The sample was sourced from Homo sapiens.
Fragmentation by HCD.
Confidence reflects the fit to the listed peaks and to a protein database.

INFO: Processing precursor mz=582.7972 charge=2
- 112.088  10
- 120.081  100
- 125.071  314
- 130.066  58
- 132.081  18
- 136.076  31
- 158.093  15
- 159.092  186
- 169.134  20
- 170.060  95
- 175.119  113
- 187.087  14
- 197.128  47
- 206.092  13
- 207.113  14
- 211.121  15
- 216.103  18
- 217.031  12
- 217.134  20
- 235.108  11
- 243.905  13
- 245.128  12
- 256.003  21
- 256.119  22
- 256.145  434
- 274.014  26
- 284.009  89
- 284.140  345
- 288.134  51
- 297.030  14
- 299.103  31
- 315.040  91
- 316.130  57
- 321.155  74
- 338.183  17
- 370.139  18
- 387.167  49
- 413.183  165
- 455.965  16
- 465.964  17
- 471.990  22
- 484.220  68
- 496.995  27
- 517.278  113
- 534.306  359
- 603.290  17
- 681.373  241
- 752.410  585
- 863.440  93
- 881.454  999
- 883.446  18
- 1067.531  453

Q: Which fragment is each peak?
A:
immonium R-NH3 112.09
immonium F 120.08
immonium Y 136.08
y1-NH3 158.09
immonium W 159.09
internal PV-CO 169.13
y1 175.12
internal PV 197.13
internal FP-CO 217.13
internal FP 245.13
a2 256.15
b2 284.14
internal WE-CO 288.13
internal WE 316.13
y2-NH3 321.16
y2 338.18
internal WEA 387.17
b3 413.18
b4 484.22
y4-NH3 517.28
y4 534.31
y5 681.37
y6 752.41
y7-H2O 863.44
y7 881.45
y8 1067.53

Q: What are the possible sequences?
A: PWEAFPVYR
Confidence: 99%